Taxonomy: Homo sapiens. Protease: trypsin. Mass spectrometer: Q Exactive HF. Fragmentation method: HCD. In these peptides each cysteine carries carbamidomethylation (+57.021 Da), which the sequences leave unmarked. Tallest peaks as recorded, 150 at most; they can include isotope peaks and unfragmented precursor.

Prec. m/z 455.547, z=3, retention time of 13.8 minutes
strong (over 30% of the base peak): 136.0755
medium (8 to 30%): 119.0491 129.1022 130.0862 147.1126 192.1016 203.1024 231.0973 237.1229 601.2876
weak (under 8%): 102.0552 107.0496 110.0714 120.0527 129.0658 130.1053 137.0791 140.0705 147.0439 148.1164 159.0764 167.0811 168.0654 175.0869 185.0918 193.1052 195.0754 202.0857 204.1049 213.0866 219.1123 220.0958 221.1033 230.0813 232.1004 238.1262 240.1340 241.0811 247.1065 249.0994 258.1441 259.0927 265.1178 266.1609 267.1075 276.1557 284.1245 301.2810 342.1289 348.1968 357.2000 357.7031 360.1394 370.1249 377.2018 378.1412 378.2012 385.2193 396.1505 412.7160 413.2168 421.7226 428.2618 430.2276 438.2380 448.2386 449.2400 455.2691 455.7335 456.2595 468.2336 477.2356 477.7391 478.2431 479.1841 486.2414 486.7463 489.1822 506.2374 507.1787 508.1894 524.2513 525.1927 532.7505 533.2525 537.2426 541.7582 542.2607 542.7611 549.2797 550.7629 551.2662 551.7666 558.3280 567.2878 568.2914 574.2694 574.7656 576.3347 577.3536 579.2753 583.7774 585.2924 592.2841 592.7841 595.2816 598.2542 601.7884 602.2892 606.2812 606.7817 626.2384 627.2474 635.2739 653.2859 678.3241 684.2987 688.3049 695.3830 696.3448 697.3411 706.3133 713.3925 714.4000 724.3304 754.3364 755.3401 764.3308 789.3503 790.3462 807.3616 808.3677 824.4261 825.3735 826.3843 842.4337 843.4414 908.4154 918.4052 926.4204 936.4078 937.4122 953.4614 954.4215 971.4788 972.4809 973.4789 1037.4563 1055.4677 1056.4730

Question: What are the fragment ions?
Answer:
mz,ion
102.0552,immonium E
110.0714,immonium H
129.1022,y1-H2O
130.0862,y1-NH3
130.1053,y1-H2O M+1
136.0755,immonium Y
137.0791,immonium Y M+1
147.1126,y1
148.1164,y1 M+1
203.1024,int TE-CO
204.1049,int TE-CO M+1
213.0866,int TE-H2O
231.0973,int TE
232.1004,int TE M+1
237.1229,a2
238.1262,a2 M+1
241.0811,int EE-H2O
247.1065,b2-H2O
249.0994,int EH-H2O
258.1441,y2-H2O
259.0927,int EE
265.1178,b2
266.1609,int HK
267.1075,int EH
276.1557,y2
342.1289,int TEE-H2O
348.1968,y6-H2O++
357.2000,y6++
357.7031,y6++ M+1
360.1394,int TEE
377.2018,y3
378.1412,int EEH-H2O
378.2012,y3 M+1
396.1505,int EEH
412.7160,y7-H2O++
413.2168,y7-H2O++ M+1
421.7226,y7++
430.2276,y4-H2O
448.2386,y4
449.2400,y4 M+1
477.2356,y8-H2O++
477.7391,y8-H2O++ M+1
478.2431,y8-H2O++ M+2
486.2414,y8++
486.7463,y8++ M+1
489.1822,int TEEE
525.1927,int EEEH
541.7582,y9-H2O++
542.2607,y9-H2O++ M+1
542.7611,y9-H2O++ M+2
550.7629,y9++
551.2662,y9++ M+1
551.7666,y9++ M+2
558.3280,y5-H2O
576.3347,y5
592.2841,y10-H2O++
592.7841,y10-H2O++ M+1
601.2876,y10++
601.7884,y10++ M+1
602.2892,y10++ M+2
695.3830,y6-H2O
713.3925,y6
714.4000,y6 M+1
824.4261,y7-H2O
842.4337,y7
843.4414,y7 M+1
953.4614,y8-H2O
971.4788,y8
972.4809,y8 M+1
973.4789,y8 M+2

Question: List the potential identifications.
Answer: YTEEEHKATEK 99%

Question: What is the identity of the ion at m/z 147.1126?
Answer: m/z 147.1126, ion y1, the last residue (K), charge 1+.

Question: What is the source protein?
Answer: GTPase IMAP family member 4 (GIMAP4, Q9NUV9), residues 126 to 136.

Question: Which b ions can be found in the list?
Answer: b2.